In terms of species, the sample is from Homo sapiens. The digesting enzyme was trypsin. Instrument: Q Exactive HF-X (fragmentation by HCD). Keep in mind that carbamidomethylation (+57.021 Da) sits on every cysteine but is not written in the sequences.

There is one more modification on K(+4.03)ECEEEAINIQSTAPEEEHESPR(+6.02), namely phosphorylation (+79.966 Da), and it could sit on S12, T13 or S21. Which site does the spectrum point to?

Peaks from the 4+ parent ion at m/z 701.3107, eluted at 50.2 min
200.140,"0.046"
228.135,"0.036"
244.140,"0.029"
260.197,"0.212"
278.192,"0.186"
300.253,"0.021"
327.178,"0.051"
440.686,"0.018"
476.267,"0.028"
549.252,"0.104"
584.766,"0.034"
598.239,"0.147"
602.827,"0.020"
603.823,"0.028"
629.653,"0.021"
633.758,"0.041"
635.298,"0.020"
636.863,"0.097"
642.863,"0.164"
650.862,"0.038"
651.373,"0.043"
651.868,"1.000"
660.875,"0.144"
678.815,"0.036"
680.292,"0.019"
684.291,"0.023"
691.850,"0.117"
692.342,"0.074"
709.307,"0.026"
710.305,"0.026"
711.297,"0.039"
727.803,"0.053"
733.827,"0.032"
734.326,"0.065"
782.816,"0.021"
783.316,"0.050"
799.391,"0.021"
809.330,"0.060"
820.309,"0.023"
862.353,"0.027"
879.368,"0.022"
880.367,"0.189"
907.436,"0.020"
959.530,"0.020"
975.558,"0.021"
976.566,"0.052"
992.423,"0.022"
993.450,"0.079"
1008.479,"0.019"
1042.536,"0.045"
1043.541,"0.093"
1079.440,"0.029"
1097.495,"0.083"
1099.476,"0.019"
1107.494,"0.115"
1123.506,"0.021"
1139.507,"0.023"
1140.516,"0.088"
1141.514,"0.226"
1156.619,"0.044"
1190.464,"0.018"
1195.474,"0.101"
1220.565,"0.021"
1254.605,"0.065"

The site is S21, that is, K(+4.03)ECEEEAINIQSTAPEEEHES(+79.97)PR(+6.02). The ion evidence from y9(2+) at 598.239, y10(2+) at 633.758 and y9 at 1195.474 matches a modified S21 and not a modification on T13. The assignment to S21 agrees with y9(2+) at 598.239, y10(2+) at 633.758 and y9 at 1195.474, while the assignment to S12 does not.

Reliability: secure, 99%
Annotated peaks:
ion	m/z
y2	278.192
b7(2+)	440.686
y9-H3PO4(2+)	549.252
y10-H3PO4(2+)	584.766
y9(2+)	598.239
y10(2+)	633.758
y11-H3PO4(2+)	635.298
y12-H3PO4(2+)	678.815
b5	680.292
y11(2+)	684.291
y5	711.297
y12(2+)	727.803
y13-H2O(2+)	782.816
y13-NH3(2+)	783.316
y14-H3PO4(2+)	799.391
b6	809.330
b7-H2O	862.353
b7	880.367
b8	993.450
y9-H3PO4	1097.495
b9	1107.494
y9	1195.474
b10	1220.565